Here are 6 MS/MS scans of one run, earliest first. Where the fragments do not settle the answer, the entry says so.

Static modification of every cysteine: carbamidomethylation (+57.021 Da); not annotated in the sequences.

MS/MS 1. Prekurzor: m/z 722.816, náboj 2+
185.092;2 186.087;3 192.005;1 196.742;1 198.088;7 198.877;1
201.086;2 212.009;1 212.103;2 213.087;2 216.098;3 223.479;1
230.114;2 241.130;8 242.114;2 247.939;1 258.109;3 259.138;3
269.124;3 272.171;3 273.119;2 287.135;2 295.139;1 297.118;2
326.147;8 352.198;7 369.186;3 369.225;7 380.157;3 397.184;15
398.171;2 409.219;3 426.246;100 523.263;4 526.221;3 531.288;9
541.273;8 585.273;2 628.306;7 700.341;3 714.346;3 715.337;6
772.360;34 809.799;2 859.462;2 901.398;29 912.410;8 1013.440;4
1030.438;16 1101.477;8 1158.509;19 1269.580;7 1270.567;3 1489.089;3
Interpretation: GAGTGAEEGSSN(deam)GPPR - near certain
What each peak is:
* 186.087 = b3
* 198.088 = internal GTG-H2O
* 201.086 = internal AE
* 212.103 = internal AGT-H2O
* 216.098 = internal GTG
* 230.114 = internal AGT
* 258.109 = internal GAE
* 259.138 = a4
* 269.124 = b4-H2O
* 272.171 = y2
* 287.135 = b4
* 326.147 = b5-H2O
* 352.198 = y3-NH3
* 369.225 = y3
* 397.184 = b6-H2O
* 409.219 = y4-NH3
* 426.246 = y4
* 526.221 = b7-H2O
* 541.273 = y5
* 628.306 = y6
* 715.337 = y7
* 772.360 = y8
* 901.398 = y9
* 1030.438 = y10
* 1101.477 = y11
* 1158.509 = y12

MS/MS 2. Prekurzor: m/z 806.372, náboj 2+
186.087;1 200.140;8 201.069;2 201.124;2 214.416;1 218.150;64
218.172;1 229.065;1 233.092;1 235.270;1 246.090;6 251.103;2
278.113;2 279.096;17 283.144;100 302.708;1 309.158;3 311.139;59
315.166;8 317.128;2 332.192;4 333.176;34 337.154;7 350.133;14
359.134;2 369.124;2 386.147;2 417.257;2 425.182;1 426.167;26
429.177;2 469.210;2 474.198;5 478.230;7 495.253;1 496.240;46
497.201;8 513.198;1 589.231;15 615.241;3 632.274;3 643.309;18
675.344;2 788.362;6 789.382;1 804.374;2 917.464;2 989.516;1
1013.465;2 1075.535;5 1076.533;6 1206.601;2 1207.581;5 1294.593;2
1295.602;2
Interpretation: MNASMSALEEENRK with an M+2 precursor - very likely
What each peak is:
* 229.065 = b2-NH3
* 246.090 = b2
* 317.128 = b3
* 386.147 = b4-H2O
* 417.257 = y3
* 675.344 = y5
* 804.374 = y6
* 917.464 = y7
* 1075.535 = y9
* 1076.533 = y9 iso1
* 1206.601 = y10

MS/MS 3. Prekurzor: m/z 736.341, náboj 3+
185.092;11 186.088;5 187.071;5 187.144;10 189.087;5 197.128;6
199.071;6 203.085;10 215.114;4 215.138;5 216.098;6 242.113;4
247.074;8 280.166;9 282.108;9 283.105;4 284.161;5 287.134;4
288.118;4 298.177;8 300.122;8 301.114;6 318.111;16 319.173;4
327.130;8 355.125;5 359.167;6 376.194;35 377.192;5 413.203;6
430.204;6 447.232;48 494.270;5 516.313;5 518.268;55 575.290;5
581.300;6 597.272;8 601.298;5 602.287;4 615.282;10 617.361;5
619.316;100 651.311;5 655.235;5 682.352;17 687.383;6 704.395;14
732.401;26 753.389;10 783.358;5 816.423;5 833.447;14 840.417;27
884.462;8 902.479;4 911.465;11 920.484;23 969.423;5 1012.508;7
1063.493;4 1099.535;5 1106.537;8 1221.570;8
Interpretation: AMDPSLNGQAN(deam)GESTLTAAGSGR with an M+1 precursor - likely or AMDPSLN(deam)GQANGESTLTAAGSGR with an M+1 precursor - long shot
What each peak is for the first candidate:
* 185.092 = internal PS
* 186.088 = internal GQ
* 187.071 = internal AN(deam)
* 187.144 = internal TL-CO
* 189.087 = internal ST
* 197.128 = internal TL-H2O
* 203.085 = b2
* 215.114 = y2-NH3
* 215.138 = internal TL
* 216.098 = internal AGS
* 247.074 = internal MD
* 280.166 = internal PSL-H2O
* 287.134 = internal AAGS
* 298.177 = internal PSL
* 318.111 = b3
* 319.173 = y3
* 359.167 = y4-NH3
* 376.194 = y4
* 413.203 = internal DPSL
* 430.204 = y5-NH3
* 447.232 = y5
* 518.268 = y6
* 597.272 = b6-H2O
* 602.287 = y7-NH3
* 615.282 = b6
* 619.316 = y7
* 732.401 = y8
* 816.423 = y9-NH3
* 833.447 = y9
* 920.484 = y10
* 1106.537 = y12
* 1221.570 = y13

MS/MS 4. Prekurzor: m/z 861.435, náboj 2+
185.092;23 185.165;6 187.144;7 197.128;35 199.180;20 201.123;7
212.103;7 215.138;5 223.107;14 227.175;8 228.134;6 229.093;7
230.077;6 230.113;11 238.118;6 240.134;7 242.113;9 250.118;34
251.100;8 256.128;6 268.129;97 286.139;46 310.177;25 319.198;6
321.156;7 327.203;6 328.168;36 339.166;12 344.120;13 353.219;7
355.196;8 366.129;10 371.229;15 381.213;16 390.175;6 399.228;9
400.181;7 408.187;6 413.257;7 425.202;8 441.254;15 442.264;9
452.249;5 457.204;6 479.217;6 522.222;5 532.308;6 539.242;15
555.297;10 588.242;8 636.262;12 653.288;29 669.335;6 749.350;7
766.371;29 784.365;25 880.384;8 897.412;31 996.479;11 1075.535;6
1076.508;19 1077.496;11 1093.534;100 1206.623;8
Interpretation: SAAPSTLPVMLNNDYK with an M+1 precursor - near certain
What each peak is:
* 212.103 = b3-H2O
* 230.113 = b3
* 238.118 = internal APS-H2O
* 240.134 = internal AAP
* 256.128 = internal APS
* 268.129 = internal PST-H2O
* 286.139 = internal PST
* 310.177 = y2
* 328.168 = internal PVM
* 344.120 = internal NND
* 425.202 = y3
* 441.254 = internal LPVM
* 457.204 = internal LNND
* 522.222 = y4-NH3
* 539.242 = y4
* 555.297 = internal PVMLN
* 636.262 = y5-NH3
* 653.288 = y5
* 669.335 = internal PVMLNN
* 749.350 = y6-NH3
* 766.371 = y6
* 880.384 = y7-NH3
* 897.412 = y7
* 996.479 = y8
* 1076.508 = y9-NH3
* 1093.534 = y9
* 1206.623 = y10

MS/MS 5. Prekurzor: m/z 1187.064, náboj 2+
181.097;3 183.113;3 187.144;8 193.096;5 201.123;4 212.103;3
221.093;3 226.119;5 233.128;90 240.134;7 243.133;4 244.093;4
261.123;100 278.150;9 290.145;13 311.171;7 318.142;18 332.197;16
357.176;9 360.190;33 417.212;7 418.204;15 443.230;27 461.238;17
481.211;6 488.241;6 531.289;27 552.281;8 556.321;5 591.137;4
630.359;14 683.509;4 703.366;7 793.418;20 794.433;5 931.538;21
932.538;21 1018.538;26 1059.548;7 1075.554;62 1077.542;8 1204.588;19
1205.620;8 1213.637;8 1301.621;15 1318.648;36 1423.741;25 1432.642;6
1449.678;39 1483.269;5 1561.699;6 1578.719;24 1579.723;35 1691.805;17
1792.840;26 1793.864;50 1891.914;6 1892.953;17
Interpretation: GYPYVTLEMNEGPGAYVLQDR with an M+1 precursor - near certain
What each peak is:
* 183.113 = internal VT-H2O
* 193.096 = a2
* 201.123 = internal VT
* 212.103 = internal GPG
* 221.093 = b2
* 226.119 = internal PGA
* 233.128 = internal YP-CO
* 243.133 = internal LE
* 244.093 = internal NE
* 261.123 = internal YP
* 290.145 = y2
* 318.142 = b3
* 357.176 = internal LQD
* 360.190 = internal PYV
* 418.204 = y3
* 461.238 = internal PYVT
* 481.211 = b4
* 531.289 = y4
* 630.359 = y5
* 703.366 = internal PYVTLE
* 793.418 = y6
* 1018.538 = y9
* 1075.554 = y10
* 1204.588 = y11
* 1301.621 = y12-NH3
* 1318.648 = y12
* 1432.642 = y13-NH3
* 1449.678 = y13
* 1561.699 = b15-H2O
* 1578.719 = y14
* 1579.723 = b15
* 1691.805 = y15
* 1792.840 = y16
* 1891.914 = y17

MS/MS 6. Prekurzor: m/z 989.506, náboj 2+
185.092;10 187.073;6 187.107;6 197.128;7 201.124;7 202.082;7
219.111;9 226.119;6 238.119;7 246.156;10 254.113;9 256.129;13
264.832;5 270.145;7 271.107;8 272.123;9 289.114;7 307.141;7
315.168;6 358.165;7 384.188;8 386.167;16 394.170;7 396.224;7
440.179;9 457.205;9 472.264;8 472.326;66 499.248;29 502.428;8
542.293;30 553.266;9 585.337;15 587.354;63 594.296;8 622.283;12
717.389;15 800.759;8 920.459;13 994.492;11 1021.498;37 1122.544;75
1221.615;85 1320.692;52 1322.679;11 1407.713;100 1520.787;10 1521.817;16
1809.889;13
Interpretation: APSSNLSVVTTSMDDLLAR with an M+1 precursor - near certain
What each peak is:
* 185.092 = internal PS
* 187.107 = internal SV
* 201.124 = internal LS
* 202.082 = internal SN
* 238.119 = b3-H2O
* 246.156 = y2
* 254.113 = internal PSS-H2O
* 256.129 = b3
* 272.123 = internal PSS
* 289.114 = internal SSN
* 315.168 = internal SNL
* 386.167 = internal PSSN
* 440.179 = b5-NH3
* 457.205 = b5
* 472.326 = y4
* 499.248 = internal PSSNL
* 553.266 = b6-NH3
* 587.354 = y5
* 920.459 = y8
* 1021.498 = y9
* 1122.544 = y10
* 1221.615 = y11
* 1320.692 = y12
* 1407.713 = y13
* 1520.787 = y14

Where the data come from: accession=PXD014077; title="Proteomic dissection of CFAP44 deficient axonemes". Source species: Leishmania mexicana MHOM/GT/2001/U1103. Conditions of this sample: strain: MHOM/GT/2001/U1103 Cas9 T7; material: flagellar skeletons (axonemes) of promastigotes; genotype: parental (Cas9 T7); extract: detergent- and salt-insoluble flagellar skeleton fraction. Peptides were produced with trypsin as the protease. Fragmentation was carried out by HCD, with Q Exactive as the instrument.